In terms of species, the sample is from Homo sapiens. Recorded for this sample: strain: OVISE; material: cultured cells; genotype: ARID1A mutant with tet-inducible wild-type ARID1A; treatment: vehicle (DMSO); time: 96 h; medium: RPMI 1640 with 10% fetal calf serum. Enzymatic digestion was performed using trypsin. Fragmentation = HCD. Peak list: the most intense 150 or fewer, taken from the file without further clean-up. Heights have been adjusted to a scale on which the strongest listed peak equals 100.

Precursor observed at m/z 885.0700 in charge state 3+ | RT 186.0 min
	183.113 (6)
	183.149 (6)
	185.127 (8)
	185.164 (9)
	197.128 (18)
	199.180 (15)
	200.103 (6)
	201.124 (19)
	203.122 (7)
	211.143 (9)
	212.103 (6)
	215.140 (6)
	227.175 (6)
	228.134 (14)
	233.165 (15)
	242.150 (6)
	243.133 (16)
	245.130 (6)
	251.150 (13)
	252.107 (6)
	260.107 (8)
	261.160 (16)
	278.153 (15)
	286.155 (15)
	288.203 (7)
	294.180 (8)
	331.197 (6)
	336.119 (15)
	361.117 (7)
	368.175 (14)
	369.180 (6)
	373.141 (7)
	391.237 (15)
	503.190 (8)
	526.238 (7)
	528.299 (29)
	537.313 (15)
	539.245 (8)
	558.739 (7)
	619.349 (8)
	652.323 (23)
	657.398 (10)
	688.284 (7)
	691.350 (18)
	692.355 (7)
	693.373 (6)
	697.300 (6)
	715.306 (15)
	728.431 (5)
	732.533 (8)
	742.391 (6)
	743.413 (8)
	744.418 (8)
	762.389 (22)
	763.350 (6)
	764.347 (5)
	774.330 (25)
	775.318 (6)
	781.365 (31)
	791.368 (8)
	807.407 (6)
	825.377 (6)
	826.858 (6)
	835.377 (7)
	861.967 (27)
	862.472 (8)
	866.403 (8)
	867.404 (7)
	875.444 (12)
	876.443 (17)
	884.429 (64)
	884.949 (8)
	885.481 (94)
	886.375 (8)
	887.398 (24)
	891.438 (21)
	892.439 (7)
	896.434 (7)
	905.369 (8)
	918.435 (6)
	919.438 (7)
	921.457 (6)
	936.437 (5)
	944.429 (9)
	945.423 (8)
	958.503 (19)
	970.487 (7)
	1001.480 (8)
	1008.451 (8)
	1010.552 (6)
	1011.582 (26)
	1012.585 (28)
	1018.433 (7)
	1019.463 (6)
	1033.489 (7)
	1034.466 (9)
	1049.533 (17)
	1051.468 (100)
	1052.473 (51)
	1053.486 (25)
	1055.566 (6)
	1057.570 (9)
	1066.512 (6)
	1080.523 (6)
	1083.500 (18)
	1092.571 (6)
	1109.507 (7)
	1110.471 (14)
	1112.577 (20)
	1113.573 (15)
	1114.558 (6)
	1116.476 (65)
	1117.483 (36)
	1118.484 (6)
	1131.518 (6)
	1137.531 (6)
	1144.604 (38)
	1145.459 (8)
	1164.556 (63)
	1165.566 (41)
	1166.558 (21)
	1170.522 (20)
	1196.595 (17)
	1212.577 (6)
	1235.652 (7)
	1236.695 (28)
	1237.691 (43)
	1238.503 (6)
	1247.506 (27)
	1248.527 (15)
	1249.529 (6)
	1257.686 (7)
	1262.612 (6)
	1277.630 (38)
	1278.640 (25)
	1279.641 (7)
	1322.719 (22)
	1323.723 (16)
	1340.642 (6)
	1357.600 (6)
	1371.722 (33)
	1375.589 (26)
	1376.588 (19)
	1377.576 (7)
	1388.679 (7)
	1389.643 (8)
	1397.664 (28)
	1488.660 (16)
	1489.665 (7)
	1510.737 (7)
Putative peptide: MVHNGIEYGDMQLIC(cam)EAYHLMK selected as M+1
Probability correct: 90%
Modified residues: carbamidomethylation on C15; Protein: 6-phosphogluconate dehydrogenase, decarboxylating (PGD, P52209); Position in protein: 185-206; Measured neutral mass: 2652.188 Da (M+1 peak); Residues the ladder does not order: M1-H3, N4-G5, G9-D10, M11-Q12, A17-Y18, M21-K22
Explained peaks: 1051.468: y8+, 1116.476: b10+, 1164.556: y9+, 1052.473: y8+ M+1, 1165.566: y9+ M+1, 1277.630: y10+, 1117.483: b10+ M+1, 781.365: b7+, 528.299: y4+, 1278.640: y10+ M+1, 652.323: b6+, 762.389: y6+, 891.438: y7+, 1488.660: b13+, 336.119: int. YGD, 391.237: y3+, 278.153: y2+, 368.175: b3+, 944.429: b8+, 539.245: b5+, 558.739: b10++, 526.238: y8++, 1489.665: b13+ M+1, 203.122: a2+, 1388.679: y11-NH3+, 361.117: int. C(cam)EA, 1279.641: y10+ M+2, 892.439: y7+ M+1, 1118.484: b10+ M+2, 763.350: b7-H2O+, 369.180: b3+ M+1, 764.347: b7-H2O+ M+1